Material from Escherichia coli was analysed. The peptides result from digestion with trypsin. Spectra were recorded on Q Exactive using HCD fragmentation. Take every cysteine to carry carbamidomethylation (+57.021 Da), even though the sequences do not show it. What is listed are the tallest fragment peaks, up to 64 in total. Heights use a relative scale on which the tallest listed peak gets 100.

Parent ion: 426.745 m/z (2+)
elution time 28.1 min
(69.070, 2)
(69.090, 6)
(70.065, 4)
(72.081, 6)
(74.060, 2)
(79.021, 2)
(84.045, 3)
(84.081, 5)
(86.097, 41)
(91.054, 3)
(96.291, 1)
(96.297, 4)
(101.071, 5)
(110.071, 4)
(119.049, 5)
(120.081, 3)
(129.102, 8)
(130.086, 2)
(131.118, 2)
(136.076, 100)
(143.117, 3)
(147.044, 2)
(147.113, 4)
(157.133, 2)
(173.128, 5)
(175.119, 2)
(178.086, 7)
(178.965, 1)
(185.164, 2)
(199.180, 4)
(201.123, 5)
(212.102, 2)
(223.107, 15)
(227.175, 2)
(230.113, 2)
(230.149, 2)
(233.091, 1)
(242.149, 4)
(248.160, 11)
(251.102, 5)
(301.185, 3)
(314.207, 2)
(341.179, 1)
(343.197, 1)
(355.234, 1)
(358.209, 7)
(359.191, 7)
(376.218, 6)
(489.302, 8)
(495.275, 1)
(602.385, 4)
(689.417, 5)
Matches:
1) YSIIQTK [firm, 99%]
Theoretical neutral mass: 851.4753 Da; Explained intensity: 80%; Source protein: Periplasmic chaperone PpiD (ppiD, P0ADY1); Location: 271-277; Taxon: Escherichia coli; Order taken from the database: none
Explained peaks:
| m/z | ion |
|---|---|
| 147.11 | y1 |
| 248.16 | y2 |
| 376.22 | y3 |
| 489.30 | y4 |
| 602.39 | y5 |
| 689.42 | y6 |
| 251.10 | b2 |
| 129.10 | y1-18 |
| 130.09 | y1-17 |
| 230.15 | y2-18 |
| 358.21 | y3-18 |
| 359.19 | y3-17 |
| 233.09 | b2-18 |
| 223.11 | a2 |
| 173.13 | internal SI-28 |
| 199.18 | internal II-28 |
| 201.12 | internal SI |
| 212.10 | internal QT-18 |
| 227.18 | internal II |
| 230.11 | internal QT |
| 242.15 | internal IQ |
| 314.21 | internal SII |
| 343.20 | internal IQT |
| 355.23 | internal IIQ |
| 74.06 | T immonium |
| 84.05 | Q-17 immonium |
| 84.08 | K-17 immonium |
| 86.10 | L/I immonium |
| 101.07 | Q immonium |
| 136.08 | Y immonium |